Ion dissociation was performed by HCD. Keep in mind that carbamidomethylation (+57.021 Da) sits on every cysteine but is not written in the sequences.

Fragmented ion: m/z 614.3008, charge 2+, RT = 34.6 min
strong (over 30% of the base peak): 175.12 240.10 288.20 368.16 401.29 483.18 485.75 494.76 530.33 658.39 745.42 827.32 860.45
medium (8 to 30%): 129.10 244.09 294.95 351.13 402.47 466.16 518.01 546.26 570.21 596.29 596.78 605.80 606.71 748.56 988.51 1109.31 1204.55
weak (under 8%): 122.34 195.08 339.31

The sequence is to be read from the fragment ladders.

The 2+ precursor at m/z 614.3008 corresponds to a neutral mass of 1226.587 Da.

Reading the y ions from the C-terminus, with water plus a proton (19.018) as the start:
y1 175.12: +156.10 = R
y2 288.20: +113.08 = L/I
y3 401.29: +113.09 = L/I
y4 530.33: +129.04 = E
y5 658.39: +128.06 = Q
y6 745.42: +87.03 = S
y7 860.45: +115.03 = D
y8 988.51: +128.06 = Q
How far from the last y ion to MH+? 239.08 = a gap, not read here

The b series goes from the N-terminus, and its starting value is a proton (1.007):
b? 240.10: +239.09 = a gap, not read here
b? 368.16: +128.06 = Q
b? 483.18: +115.02 = D
b? 570.21: +87.03 = S
b? 827.32: +257.11 = a gap consistent with A + W, or E + Q
From the last b ion to the whole peptide (MH+, less water): 382.26 = a gap, not read here

Sequence with mass gaps: [gap 239.09]QDSQELLR. Each L may be isoleucine.

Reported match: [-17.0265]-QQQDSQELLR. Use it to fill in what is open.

239.09: [-17.0265]-QQ, 239.091 by calculation
Total: 1226.589 Da calculated, 1226.587 Da from the precursor.

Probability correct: 99%
Matched peaks: 175.12 is y1; 288.20 is y2; 401.29 is y3; 530.33 is y4; 658.39 is y5; 745.42 is y6; 860.45 is y7; 988.51 is y8; 494.76 is y8++; 240.10 is b2; 368.16 is b3; 483.18 is b4; 570.21 is b5; 827.32 is b7; 485.75 is y8-H2O++; 351.13 is b3-NH3; 466.16 is b4-NH3; 244.09 is int QD